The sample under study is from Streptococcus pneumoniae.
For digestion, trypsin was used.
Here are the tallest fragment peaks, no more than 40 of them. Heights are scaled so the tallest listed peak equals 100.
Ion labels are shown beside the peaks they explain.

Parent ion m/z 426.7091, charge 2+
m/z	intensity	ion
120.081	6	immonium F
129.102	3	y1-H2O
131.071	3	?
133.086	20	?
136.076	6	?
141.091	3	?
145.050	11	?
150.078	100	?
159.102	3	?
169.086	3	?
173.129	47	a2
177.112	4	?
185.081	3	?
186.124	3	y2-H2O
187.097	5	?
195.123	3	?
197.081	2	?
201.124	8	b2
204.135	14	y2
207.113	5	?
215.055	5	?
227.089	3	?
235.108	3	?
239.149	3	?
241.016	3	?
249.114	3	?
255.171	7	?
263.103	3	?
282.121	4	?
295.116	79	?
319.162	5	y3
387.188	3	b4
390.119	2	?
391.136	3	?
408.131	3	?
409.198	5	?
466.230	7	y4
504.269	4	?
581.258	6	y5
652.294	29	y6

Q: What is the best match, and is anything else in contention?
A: SLADFDGK
Assignment confidence: high, 99%

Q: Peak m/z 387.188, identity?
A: Assignment for m/z 387.188: b4, i.e. the first 4 residues (SLAD), charge 1+.

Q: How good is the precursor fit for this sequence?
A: Calculation gives m/z 426.7085, hence an error of +1.3 ppm.

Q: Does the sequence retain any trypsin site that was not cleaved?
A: Zero missed sites.